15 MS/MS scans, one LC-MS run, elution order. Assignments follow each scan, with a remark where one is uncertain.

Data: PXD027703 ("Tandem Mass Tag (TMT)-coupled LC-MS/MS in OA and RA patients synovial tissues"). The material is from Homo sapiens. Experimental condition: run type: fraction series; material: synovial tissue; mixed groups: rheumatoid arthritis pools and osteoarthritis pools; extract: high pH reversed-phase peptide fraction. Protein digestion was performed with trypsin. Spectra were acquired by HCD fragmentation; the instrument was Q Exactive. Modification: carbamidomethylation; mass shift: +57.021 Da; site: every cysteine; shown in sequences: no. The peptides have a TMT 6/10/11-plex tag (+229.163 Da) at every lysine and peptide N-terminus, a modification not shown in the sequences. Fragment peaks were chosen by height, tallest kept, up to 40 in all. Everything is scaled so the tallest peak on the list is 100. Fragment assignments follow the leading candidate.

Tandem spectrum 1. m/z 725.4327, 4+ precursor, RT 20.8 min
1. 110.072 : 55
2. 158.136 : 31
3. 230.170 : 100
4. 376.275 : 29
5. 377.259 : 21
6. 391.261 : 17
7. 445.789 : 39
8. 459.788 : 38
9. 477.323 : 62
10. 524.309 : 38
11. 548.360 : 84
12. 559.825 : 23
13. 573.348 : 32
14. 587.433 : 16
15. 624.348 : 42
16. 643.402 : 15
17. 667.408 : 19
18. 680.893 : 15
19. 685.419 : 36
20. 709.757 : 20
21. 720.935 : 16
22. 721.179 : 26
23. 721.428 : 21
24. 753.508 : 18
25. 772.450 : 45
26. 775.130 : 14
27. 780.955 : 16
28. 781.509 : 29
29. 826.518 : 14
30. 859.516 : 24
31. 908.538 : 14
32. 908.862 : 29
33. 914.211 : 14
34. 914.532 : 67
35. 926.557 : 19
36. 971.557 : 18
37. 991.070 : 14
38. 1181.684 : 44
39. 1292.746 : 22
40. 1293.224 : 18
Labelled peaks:
* 110.072 = immonium H
* 230.170 = whole tag
* 376.275 = y1+
* 391.261 = b3++
* 459.788 = b4++
* 477.323 = y2+
* 524.309 = b5++
* 548.360 = y3+
* 559.825 = b6++
* 573.348 = b9+++
* 587.433 = b1+
* 624.348 = b7++
* 643.402 = b11+++
* 667.408 = y4-H2O+
* 680.893 = b8++
* 685.419 = y4+
* 709.757 = b13+++
* 720.935 = precursor-H2O++++
* 721.179 = precursor-NH3++++
* 721.428 = precursor-NH3++++ M+1
* 753.508 = a3+
* 772.450 = y5+
* 781.509 = b3+
* 826.518 = y11++
* 859.516 = b9++
* 926.557 = y13++
* 971.557 = y7+
* 991.070 = y14++
* 1181.684 = y9+
Suggested sequence: KGHHEAEIKPLAQSHATK
Certainty: leaning
Alternatives: KGHHEAELKPLAQSHATK, doubtful
Measured neutral mass: 2897.702 Da

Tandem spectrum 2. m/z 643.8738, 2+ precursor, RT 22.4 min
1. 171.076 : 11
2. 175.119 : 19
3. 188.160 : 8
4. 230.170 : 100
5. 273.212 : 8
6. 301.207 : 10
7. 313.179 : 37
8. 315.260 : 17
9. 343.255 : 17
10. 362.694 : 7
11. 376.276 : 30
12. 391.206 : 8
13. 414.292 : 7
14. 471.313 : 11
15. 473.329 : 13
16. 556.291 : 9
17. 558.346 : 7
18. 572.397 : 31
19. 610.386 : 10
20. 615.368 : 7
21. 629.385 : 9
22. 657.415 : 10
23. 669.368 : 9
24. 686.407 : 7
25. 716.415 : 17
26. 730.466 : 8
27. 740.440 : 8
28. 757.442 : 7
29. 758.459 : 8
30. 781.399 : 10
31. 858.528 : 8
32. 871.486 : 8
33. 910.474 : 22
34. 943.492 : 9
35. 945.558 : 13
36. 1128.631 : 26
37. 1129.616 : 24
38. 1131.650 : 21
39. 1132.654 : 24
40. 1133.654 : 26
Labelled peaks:
* 175.119 = y1+
* 230.170 = whole tag
* 273.212 = a1+
* 301.207 = b1+
* 414.292 = b2+
* 473.329 = a3+
* 615.368 = b4+
* 686.407 = b5+
* 757.442 = b6+
* 871.486 = b7+
Suggested sequence: ALSNAANLQR
Certainty: fairly confident
Alternatives: none
Modifications: only the fixed ones
Intensity explained: 29%
Measured neutral mass: 1285.733 Da

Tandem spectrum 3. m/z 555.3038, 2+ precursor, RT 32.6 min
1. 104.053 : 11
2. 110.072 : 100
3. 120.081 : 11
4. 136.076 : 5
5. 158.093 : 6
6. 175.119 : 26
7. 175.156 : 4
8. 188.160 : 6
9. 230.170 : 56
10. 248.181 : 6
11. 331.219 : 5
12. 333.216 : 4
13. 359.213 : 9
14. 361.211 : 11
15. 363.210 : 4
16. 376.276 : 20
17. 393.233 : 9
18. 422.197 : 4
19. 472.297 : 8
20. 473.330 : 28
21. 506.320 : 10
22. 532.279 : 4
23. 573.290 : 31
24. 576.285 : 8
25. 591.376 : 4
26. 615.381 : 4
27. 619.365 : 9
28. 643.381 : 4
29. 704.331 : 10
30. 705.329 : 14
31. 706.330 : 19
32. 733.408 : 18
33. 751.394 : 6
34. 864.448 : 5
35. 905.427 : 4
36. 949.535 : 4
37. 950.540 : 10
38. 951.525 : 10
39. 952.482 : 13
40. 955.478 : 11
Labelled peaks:
* 104.053 = immonium M
* 120.081 = immonium F
* 158.093 = y1-NH3+
* 175.119 = y1+
* 230.170 = whole tag
* 331.219 = a1+
* 359.213 = b1+
* 472.297 = b2+
* 591.376 = a3+
* 619.365 = b3+
* 733.408 = b4+
* 751.394 = y6+
* 864.448 = b5+
Suggested sequence: EIFNMAR
Certainty: confident
Alternatives: none
Modifications: only the fixed ones
Intensity explained: 33%
Measured neutral mass: 1108.593 Da

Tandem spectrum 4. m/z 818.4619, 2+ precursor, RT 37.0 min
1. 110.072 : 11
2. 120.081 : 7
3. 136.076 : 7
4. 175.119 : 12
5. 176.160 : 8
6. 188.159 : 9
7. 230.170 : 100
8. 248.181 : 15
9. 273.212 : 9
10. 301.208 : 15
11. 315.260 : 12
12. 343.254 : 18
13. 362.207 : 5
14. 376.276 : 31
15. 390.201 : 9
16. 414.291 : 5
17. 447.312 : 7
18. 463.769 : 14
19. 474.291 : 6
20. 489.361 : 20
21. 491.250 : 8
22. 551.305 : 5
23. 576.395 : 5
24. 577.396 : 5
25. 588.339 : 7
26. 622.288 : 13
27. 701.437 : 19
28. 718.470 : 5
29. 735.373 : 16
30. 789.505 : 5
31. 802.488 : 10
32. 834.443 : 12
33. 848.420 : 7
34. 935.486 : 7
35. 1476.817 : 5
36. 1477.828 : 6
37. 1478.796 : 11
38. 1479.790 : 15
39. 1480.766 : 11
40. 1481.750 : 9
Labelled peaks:
* 230.170 = whole tag
* 362.207 = a1+
* 376.276 = y1+
* 390.201 = b1+
* 489.361 = y2+
* 491.250 = b2+
* 622.288 = b3+
* 701.437 = y4+
* 735.373 = b4+
* 802.488 = y5+
* 834.443 = b5+
* 935.486 = b6+
Suggested sequence: CTMLVTPDLK
Certainty: confident
Alternatives: none
Modifications: only the fixed ones
Intensity explained: 50%
Measured neutral mass: 1634.909 Da
Likely also present: IMNMEAGTLAK [z=2] - y2+ 447.312, b3+ 588.339, y5+ 718.470, y6+ 789.505, b5+ 848.420

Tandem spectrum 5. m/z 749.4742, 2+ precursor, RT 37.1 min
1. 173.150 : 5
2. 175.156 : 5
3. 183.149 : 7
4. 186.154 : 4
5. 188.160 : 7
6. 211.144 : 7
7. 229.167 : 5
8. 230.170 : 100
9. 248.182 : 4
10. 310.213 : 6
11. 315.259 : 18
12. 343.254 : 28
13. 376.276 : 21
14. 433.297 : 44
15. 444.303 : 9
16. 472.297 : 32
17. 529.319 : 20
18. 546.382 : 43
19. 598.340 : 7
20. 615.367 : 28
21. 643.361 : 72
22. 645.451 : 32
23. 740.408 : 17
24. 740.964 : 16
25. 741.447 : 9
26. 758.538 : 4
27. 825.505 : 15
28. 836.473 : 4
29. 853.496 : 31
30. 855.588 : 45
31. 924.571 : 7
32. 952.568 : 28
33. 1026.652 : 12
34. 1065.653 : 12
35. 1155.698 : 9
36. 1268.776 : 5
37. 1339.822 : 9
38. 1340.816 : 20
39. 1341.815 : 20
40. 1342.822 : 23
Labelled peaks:
* 183.149 = int(PI-CO)
* 211.144 = int(PI)
* 230.170 = whole tag
* 310.213 = int(PIV)
* 315.259 = a1+
* 343.254 = b1+
* 376.276 = y1+
* 433.297 = y2+
* 444.303 = a2+
* 472.297 = b2+
* 529.319 = b3+
* 546.382 = y3+
* 615.367 = a4+
* 643.361 = b4+
* 645.451 = y4+
* 740.408 = b5+
* 740.964 = precursor-NH3++
* 758.538 = y5+
* 825.505 = a6+
* 836.473 = b6-NH3+
* 853.496 = b6+
* 855.588 = y6+
* 924.571 = a7+
* 952.568 = b7+
* 1026.652 = y8+
* 1065.653 = b8+
* 1155.698 = y9+
Suggested sequence: LEGNPIVLGK
Certainty: confident
Alternatives: none
Modifications: only the fixed ones
Intensity explained: 84%
Measured neutral mass: 1496.934 Da

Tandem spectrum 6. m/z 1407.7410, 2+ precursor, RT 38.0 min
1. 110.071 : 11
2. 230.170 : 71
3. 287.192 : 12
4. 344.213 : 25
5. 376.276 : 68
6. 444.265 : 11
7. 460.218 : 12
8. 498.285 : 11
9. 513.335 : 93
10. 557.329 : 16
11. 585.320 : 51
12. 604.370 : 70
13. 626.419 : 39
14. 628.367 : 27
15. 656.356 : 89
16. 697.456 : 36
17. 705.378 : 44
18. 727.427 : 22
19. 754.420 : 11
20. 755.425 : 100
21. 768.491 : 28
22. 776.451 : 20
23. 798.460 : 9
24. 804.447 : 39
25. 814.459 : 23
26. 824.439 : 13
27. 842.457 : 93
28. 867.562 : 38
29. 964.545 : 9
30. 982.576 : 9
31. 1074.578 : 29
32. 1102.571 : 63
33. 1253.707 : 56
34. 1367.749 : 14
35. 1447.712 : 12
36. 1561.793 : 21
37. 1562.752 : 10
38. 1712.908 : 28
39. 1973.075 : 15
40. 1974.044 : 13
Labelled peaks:
* 110.071 = immonium H
* 230.170 = whole tag
* 287.192 = b1+
* 344.213 = b2+
* 376.276 = y1+
* 460.218 = int(PTFN)
* 498.285 = b4+
* 513.335 = y2+
* 585.320 = b5+
* 626.419 = y3+
* 656.356 = b6+
* 697.456 = y4+
* 727.427 = a7+
* 755.425 = b7+
* 768.491 = y5+
* 814.459 = a8+
* 824.439 = b8-H2O+
* 842.457 = b8+
* 867.562 = y6+
* 1074.578 = a10+
* 1102.571 = b10+
* 1253.707 = y10+
* 1367.749 = y11+
* 1561.793 = b14+
* 1712.908 = y14+
Suggested sequence: GGPGSAVSPYPTFNPSSDVAALHK
Certainty: confident
Alternatives: none
Modifications: only the fixed ones
Intensity explained: 77%
Measured neutral mass: 2813.467 Da

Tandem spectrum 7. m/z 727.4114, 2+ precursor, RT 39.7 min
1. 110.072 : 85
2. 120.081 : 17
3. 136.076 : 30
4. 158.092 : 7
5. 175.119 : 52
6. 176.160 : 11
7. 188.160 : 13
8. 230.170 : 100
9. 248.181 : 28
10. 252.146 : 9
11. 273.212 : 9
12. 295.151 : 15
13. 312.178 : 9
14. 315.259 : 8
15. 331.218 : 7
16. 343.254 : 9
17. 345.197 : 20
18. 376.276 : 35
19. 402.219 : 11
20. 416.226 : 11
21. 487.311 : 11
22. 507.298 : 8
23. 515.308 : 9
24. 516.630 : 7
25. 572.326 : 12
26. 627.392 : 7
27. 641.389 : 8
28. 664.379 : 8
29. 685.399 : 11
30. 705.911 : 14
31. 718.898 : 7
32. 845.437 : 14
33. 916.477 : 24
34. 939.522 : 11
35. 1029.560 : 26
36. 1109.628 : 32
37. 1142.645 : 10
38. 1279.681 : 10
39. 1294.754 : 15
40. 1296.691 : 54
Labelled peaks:
* 110.072 = immonium H
* 158.092 = y1-NH3+
* 175.119 = y1+
* 230.170 = whole tag
* 295.151 = y2-NH3+
* 312.178 = y2+
* 345.197 = b1+
* 402.219 = b2+
* 487.311 = a3+
* 515.308 = b3+
* 572.326 = b4+
* 685.399 = b5+
* 718.898 = precursor-NH3++
* 845.437 = b6+
* 916.477 = b7+
* 939.522 = y8+
* 1029.560 = b8+
* 1109.628 = y10+
* 1142.645 = b9+
Suggested sequence: DGLGLCALIHR
Certainty: confident
Alternatives: none
Modifications: only the fixed ones
Intensity explained: 59%
Measured neutral mass: 1452.808 Da

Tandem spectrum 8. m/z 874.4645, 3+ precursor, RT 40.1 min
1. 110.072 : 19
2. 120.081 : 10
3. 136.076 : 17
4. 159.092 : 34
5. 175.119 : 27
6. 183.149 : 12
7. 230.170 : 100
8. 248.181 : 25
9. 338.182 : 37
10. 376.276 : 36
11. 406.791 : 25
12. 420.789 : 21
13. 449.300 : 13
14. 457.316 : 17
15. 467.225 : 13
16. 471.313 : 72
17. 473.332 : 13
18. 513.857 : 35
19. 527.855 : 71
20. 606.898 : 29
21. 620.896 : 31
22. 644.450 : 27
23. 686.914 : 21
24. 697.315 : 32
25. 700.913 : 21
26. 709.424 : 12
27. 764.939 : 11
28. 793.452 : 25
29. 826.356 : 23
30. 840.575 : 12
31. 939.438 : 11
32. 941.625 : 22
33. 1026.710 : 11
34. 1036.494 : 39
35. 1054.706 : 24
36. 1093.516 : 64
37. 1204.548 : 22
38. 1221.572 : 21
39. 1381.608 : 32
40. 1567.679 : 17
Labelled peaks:
* 136.076 = immonium Y
* 159.092 = immonium W
* 175.119 = y1+
* 230.170 = whole tag
* 338.182 = y2+
* 420.789 = b4++
* 467.225 = y3+
* 471.313 = b5++
* 527.855 = b6++
* 620.896 = b7++
* 644.450 = b2+
* 697.315 = y5+
* 700.913 = b8++
* 764.939 = b9++
* 793.452 = b10++
* 826.356 = y6+
* 840.575 = b4+
* 939.438 = y7+
* 941.625 = b5+
* 1026.710 = a6+
* 1036.494 = y8+
* 1054.706 = b6+
* 1093.516 = y9+
* 1204.548 = y10-NH3+
* 1221.572 = y10+
* 1381.608 = y11+
* 1567.679 = y12+
Suggested sequence: GKPVTLWCQGPLETEEYR
Certainty: confident
Alternatives: none
Modifications: only the fixed ones
Intensity explained: 76%
Measured neutral mass: 2620.372 Da

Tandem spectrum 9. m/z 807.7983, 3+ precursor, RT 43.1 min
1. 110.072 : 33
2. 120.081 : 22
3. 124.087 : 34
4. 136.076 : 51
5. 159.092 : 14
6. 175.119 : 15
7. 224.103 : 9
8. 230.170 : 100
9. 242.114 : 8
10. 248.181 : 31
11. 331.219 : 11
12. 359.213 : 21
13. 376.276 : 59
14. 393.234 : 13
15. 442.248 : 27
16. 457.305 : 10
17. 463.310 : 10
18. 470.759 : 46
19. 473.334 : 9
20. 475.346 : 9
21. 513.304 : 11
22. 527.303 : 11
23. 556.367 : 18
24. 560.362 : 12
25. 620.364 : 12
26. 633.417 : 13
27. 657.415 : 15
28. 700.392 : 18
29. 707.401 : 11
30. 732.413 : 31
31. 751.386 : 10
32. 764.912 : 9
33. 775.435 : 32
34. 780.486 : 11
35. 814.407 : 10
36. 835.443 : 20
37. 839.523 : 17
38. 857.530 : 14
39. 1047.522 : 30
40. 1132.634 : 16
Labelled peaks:
* 110.072 = immonium H
* 120.081 = immonium F
* 230.170 = whole tag
* 331.219 = a1+
* 359.213 = b1+
* 376.276 = y1+
* 475.346 = y2+
* 620.364 = y13+++
* 633.417 = y4+
* 700.392 = b9++
* 764.912 = b10++
* 780.486 = y5+
* 814.407 = b6+
Suggested sequence: EFGGGHIKDELFGTVK
Certainty: confident
Alternatives: none
Modifications: only the fixed ones
Intensity explained: 39%
Measured neutral mass: 2420.373 Da

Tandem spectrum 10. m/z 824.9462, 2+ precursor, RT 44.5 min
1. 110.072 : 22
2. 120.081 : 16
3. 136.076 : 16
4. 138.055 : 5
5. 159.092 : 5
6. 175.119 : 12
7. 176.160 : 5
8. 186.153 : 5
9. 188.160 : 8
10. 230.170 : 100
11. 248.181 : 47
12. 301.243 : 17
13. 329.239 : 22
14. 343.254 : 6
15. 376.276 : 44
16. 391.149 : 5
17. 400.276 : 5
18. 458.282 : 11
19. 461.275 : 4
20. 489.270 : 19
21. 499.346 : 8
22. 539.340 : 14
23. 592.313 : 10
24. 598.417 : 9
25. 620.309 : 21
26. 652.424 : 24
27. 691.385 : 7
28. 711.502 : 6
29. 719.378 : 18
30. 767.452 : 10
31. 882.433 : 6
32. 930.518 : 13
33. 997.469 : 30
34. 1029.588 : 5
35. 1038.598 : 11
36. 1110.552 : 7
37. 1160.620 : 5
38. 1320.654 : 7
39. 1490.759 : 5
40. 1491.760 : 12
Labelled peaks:
* 136.076 = immonium Y
* 230.170 = whole tag
* 301.243 = a1+
* 329.239 = b1+
* 376.276 = y1+
* 391.149 = int(CMV)
* 461.275 = a2+
* 489.270 = b2+
* 539.340 = y2+
* 592.313 = a3+
* 620.309 = b3+
* 652.424 = y3+
* 691.385 = a4+
* 719.378 = b4+
* 767.452 = y4+
* 930.518 = y5+
* 997.469 = b6+
* 1029.588 = y6+
* 1110.552 = b7+
* 1160.620 = y7+
* 1320.654 = y8+
Suggested sequence: VCMVYDLYK
Certainty: confident
Alternatives: none
Modifications: only the fixed ones
Intensity explained: 66%
Measured neutral mass: 1647.878 Da

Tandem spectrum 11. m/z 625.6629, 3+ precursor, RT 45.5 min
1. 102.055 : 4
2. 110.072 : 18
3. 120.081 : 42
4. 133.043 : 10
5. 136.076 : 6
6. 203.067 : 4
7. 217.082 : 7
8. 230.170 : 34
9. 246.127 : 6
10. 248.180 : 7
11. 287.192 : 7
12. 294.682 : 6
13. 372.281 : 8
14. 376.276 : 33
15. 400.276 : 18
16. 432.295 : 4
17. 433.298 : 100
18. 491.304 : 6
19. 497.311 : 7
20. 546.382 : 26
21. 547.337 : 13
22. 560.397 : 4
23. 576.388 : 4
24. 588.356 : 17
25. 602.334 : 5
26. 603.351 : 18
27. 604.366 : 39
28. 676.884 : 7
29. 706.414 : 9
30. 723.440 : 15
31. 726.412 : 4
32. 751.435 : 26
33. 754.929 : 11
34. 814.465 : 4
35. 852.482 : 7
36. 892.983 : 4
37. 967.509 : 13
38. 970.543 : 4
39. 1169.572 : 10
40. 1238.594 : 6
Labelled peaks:
* 120.081 = immonium F
* 133.043 = immonium C(cam)
* 203.067 = int(DS)
* 217.082 = int(TD)
* 230.170 = whole tag
* 287.192 = b1+
* 372.281 = a2+
* 376.276 = y1+
* 400.276 = b2+
* 433.298 = y2+
* 546.382 = y3+
* 604.366 = b4+
* 706.414 = y4+
* 723.440 = a5+
* 751.435 = b5+
* 852.482 = b6+
* 967.509 = b7+
* 1169.572 = b9+
Suggested sequence: GIFGFTDSDCIGK
Certainty: confident
Alternatives: none
Modifications: only the fixed ones
Intensity explained: 71%
Measured neutral mass: 1873.967 Da

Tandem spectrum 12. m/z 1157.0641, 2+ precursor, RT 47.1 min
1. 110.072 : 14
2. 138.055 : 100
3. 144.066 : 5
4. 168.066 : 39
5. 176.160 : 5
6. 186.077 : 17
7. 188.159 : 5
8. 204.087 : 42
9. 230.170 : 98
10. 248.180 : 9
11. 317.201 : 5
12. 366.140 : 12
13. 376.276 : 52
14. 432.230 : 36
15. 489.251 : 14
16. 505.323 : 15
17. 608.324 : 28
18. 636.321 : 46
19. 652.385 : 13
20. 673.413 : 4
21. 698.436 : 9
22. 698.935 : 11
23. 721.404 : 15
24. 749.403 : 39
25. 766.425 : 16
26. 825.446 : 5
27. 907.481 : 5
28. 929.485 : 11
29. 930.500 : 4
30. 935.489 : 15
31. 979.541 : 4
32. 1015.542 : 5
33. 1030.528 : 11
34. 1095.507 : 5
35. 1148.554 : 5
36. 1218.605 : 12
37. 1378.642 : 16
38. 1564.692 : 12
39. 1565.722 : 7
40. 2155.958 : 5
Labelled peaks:
* 230.170 = whole tag
* 317.201 = b1+
* 376.276 = y1+
* 432.230 = b2+
* 489.251 = b3+
* 505.323 = y2+
* 608.324 = a4+
* 636.321 = b4+
* 652.385 = y3+
* 721.404 = a5+
* 749.403 = b5+
* 766.425 = y4+
* 907.481 = a6+
* 929.485 = y5+
* 935.489 = b6+
* 1030.528 = y6+
* 1095.507 = b7+
* 1148.554 = precursor-NH3++
* 1218.605 = y8+
* 1378.642 = y9+
Suggested sequence: SDGFLWCSTTYNFEK
Certainty: confident
Alternatives: none
Modifications: only the fixed ones
Intensity explained: 59%
Measured neutral mass: 2312.114 Da

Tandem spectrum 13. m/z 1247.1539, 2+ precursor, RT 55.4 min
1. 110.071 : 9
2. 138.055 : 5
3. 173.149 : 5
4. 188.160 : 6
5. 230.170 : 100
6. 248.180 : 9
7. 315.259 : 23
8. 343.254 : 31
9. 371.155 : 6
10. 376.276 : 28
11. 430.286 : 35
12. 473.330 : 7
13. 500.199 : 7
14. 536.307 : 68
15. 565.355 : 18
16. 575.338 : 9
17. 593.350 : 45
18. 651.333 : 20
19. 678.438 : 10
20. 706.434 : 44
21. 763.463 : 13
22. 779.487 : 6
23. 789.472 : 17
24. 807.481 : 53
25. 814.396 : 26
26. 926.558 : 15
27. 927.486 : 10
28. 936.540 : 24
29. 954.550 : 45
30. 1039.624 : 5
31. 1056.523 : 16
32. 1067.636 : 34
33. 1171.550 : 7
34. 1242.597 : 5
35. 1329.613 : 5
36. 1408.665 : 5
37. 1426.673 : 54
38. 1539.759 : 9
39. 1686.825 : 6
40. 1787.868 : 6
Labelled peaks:
* 230.170 = whole tag
* 315.259 = a1+
* 343.254 = b1+
* 371.155 = int(PSAD)
* 376.276 = y1+
* 430.286 = b2+
* 500.199 = int(PSADE)
* 536.307 = y2+
* 565.355 = a3+
* 575.338 = b3-H2O+
* 593.350 = b3+
* 651.333 = y3+
* 678.438 = a4+
* 706.434 = b4+
* 779.487 = a5+
* 789.472 = b5-H2O+
* 807.481 = b5+
* 814.396 = y4+
* 926.558 = a6+
* 927.486 = y5+
* 936.540 = b6-H2O+
* 954.550 = b6+
* 1056.523 = y6+
* 1067.636 = b7+
* 1171.550 = y7+
* 1242.597 = y8+
* 1329.613 = y9+
* 1408.665 = y10-H2O+
* 1426.673 = y10+
* 1539.759 = y11+
* 1686.825 = y12+
* 1787.868 = y13+
Suggested sequence: ISYLTFLPSADEIYDCK
Certainty: confident
Alternatives: none
Modifications: only the fixed ones
Intensity explained: 93%
Measured neutral mass: 2492.293 Da

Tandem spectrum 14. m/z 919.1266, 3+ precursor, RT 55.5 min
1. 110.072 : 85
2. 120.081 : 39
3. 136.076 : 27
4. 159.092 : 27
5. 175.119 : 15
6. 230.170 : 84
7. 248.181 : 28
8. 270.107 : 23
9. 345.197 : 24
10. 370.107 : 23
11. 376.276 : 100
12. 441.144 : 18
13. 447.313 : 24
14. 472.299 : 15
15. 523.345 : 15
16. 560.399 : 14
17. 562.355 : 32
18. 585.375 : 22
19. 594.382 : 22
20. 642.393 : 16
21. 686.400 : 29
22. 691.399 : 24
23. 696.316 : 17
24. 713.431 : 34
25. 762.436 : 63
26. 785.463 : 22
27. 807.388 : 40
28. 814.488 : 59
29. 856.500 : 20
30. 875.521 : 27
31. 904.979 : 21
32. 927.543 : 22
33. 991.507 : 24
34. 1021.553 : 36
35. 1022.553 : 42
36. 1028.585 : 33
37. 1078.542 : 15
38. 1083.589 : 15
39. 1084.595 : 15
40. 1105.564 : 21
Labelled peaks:
* 110.072 = immonium H
* 120.081 = immonium F
* 136.076 = immonium Y
* 159.092 = immonium W
* 230.170 = whole tag
* 345.197 = b1+
* 376.276 = y1+
* 562.355 = y2+
* 691.399 = y3+
* 762.436 = y4+
* 807.388 = b4+
* 875.521 = y5+
* 991.507 = b6+
* 1078.542 = b7+
Suggested sequence: DFWELASLDCYNHLAEWK
Certainty: confident
Alternatives: none
Modifications: only the fixed ones
Intensity explained: 49%
Measured neutral mass: 2754.358 Da

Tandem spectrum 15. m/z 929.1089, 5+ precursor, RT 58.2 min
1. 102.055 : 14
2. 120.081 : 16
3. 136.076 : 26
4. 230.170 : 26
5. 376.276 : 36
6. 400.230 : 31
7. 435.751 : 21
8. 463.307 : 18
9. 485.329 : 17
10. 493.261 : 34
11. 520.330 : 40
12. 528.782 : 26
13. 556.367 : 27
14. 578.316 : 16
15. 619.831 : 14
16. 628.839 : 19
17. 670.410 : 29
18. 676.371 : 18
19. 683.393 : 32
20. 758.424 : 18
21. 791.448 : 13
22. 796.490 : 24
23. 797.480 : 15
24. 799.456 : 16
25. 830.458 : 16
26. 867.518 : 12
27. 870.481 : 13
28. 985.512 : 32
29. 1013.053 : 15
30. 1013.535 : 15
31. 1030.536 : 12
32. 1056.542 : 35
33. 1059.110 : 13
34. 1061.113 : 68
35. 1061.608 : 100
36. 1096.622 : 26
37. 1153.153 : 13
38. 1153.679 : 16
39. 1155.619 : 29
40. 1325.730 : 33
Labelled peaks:
* 102.055 = immonium E
* 120.081 = immonium F
* 136.076 = immonium Y
* 230.170 = whole tag
* 376.276 = y1+
* 463.307 = y2+
* 485.329 = b3+
* 520.330 = y3+
* 556.367 = b4+
* 670.410 = b5+
* 683.393 = y4+
* 796.490 = int(PNNLK)
* 799.456 = b6+
* 830.458 = y5+
* 870.481 = b7+
* 985.512 = b8+
* 1030.536 = y7+
* 1056.542 = b9+
* 1061.113 = y15++
* 1061.608 = y15++ M+1
* 1096.622 = y16++
* 1153.153 = y17++
* 1155.619 = b10+
* 1325.730 = y10+
Suggested sequence: AIAANEADAVTLDAGLVYDAYLAPNNLKPVVAEFYGSK
Certainty: fairly confident
Alternatives: none
Modifications: only the fixed ones
Intensity explained: 70%
Measured neutral mass: 4640.508 Da